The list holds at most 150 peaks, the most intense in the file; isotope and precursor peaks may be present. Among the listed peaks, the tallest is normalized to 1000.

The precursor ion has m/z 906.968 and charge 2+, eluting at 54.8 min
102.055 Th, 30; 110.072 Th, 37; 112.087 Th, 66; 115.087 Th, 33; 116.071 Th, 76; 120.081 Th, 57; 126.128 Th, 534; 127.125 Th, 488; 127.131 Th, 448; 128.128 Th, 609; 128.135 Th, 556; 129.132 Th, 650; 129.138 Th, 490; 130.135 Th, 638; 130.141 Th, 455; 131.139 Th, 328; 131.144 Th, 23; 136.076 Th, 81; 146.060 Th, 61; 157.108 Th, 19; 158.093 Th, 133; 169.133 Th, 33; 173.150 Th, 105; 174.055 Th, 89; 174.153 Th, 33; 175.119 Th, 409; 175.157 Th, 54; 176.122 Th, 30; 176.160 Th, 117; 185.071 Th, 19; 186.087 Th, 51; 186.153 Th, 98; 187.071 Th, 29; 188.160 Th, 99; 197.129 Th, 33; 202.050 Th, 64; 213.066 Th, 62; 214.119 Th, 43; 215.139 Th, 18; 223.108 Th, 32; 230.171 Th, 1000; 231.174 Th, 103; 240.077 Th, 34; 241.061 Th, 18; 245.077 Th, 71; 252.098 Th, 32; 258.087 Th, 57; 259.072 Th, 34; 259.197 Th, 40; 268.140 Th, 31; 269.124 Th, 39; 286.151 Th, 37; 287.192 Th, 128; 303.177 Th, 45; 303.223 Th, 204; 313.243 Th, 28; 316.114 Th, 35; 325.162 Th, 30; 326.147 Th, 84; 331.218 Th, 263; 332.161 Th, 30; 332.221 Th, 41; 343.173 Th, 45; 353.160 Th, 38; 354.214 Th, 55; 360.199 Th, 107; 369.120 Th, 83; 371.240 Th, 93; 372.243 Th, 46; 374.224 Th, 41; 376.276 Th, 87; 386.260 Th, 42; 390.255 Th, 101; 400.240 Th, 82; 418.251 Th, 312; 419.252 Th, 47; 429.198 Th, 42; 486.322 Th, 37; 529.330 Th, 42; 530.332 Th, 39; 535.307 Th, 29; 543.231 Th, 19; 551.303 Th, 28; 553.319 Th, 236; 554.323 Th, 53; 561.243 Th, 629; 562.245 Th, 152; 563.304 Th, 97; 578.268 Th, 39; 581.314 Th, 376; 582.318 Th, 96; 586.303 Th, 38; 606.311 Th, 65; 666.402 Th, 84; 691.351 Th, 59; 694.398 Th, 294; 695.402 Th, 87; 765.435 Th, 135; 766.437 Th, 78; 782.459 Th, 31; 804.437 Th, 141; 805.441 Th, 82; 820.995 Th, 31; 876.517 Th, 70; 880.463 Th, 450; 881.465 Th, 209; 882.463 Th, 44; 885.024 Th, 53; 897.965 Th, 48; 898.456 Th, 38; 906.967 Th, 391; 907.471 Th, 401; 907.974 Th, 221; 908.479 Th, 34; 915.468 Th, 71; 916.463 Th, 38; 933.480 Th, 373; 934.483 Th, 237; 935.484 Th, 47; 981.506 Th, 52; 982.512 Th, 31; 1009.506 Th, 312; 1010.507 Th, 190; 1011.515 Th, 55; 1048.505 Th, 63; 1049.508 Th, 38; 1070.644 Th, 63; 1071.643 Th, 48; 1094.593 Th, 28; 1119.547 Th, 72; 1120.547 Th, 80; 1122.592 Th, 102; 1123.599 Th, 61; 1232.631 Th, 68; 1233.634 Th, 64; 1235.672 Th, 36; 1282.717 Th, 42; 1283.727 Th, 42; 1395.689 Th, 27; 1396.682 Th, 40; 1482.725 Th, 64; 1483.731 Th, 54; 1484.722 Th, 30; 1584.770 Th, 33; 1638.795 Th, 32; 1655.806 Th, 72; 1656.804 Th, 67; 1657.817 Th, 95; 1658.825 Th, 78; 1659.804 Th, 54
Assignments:
| m/z | ion |
|---|---|
| 175.119 | y1 |
| 303.177 | y2 |
| 360.199 | y3 |
| 578.268 | y4 |
| 691.351 | y5 |
| 804.437 | y6 |
| 933.480 | y7 |
| 1048.505 | y8 |
| 1119.547 | y9 |
| 1232.631 | y10 |
| 1395.689 | y11 |
| 1482.725 | y12 |
| 331.218 | b1 |
| 418.251 | b2 |
| 581.314 | b3 |
| 694.398 | b4 |
| 765.435 | b5 |
| 880.463 | b6 |
| 1009.506 | b7 |
| 1122.592 | b8 |
| 1235.672 | b9 |
| 157.108 | y1-H2O |
| 158.093 | y1-NH3 |
| 286.151 | y2-NH3 |
| 343.173 | y3-NH3 |
| 561.243 | y4-NH3 |
| 915.468 | y7-H2O |
| 400.240 | b2-H2O |
| 563.304 | b3-H2O |
| 303.223 | a1 |
| 390.255 | a2 |
| 553.319 | a3 |
| 666.402 | a4 |
| 981.506 | a7 |
| 1094.593 | a8 |
| 897.965 | p-H2O^2+ |
| 906.967 | p^2+ |
| 186.087 | internal-GQ |
| 187.071 | internal-AD |
| 245.077 | internal-DE |
| 316.114 | internal-ADE |
| 332.161 | internal-LW(diox) |
| 429.198 | internal-LADE |
| 102.055 | E immonium |
| 112.087 | R-NH3 immonium |
| 136.076 | Y immonium |
| 230.171 | cleaved tag |
| 126.128 | reporter |
| 127.125 | reporter |
| 127.131 | reporter |
| 128.128 | reporter |
| 128.135 | reporter |
| 129.132 | reporter |
| 129.138 | reporter |
| 130.135 | reporter |
| 130.141 | reporter |
| 131.139 | reporter |
| 131.144 | reporter |
| 176.122 | y1 M+1 |
| 231.174 | cleaved tag M+1 |
| 332.221 | b1 M+1 |
| 419.252 | b2 M+1 |
| 554.323 | a3 M+1 |
| 562.245 | y4-NH3 M+1 |
| 582.318 | b3 M+1 |
| 695.402 | b4 M+1 |
| 766.437 | b5 M+1 |
| 805.441 | y6 M+1 |
| 881.465 | b6 M+1 |
| 882.463 | b6 M+2 |
| 907.471 | p^2+ M+1 |
| 907.974 | p^2+ M+2 |
| 908.479 | p^2+ M+3 |
| 916.463 | y7-H2O M+1 |
| 934.483 | y7 M+1 |
| 935.484 | y7 M+2 |
| 982.512 | a7 M+1 |
| 1010.507 | b7 M+1 |
| 1011.515 | b7 M+2 |
| 1049.508 | y8 M+1 |
| 1120.547 | y9 M+1 |
| 1123.599 | b8 M+1 |
| 1233.634 | y10 M+1 |
| 1396.682 | y11 M+1 |
| 1483.731 | y12 M+1 |
| 1484.722 | y12 M+2 |
Best candidate: (tmt)-TSYLADEILW(diox)GQR
Posterior probability: 0.90
Modified residues: a TMT 6/10/11-plex tag on the N-terminus and dioxidation on W10 | Chemical formula: C78[13C]4H126N19[15N]O26 | Theoretical neutral mass: 1811.9257 Da | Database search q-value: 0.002 | Protein match: ATP-sensitive inward rectifier potassium channel 11 (Kcnj11, Q61743) | Position in protein: 302-314 | Taxon: Mus musculus | Observed mass: 1811.921 Da

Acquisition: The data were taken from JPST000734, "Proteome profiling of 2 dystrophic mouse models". The sample analysed here came from Mus musculus. Experimental condition: strain: C57BL/6 background; material: tibialis anterior muscle; health: mixed: healthy and Duchenne muscular dystrophy models; time: 16 weeks of age; multiplexed genotypes: wild type, mdx, mdx52 (3 mice each); fraction: IEF fraction 40. Proteins were digested with trypsin. Instrument used: Q Exactive. Fragmentation used: HCD.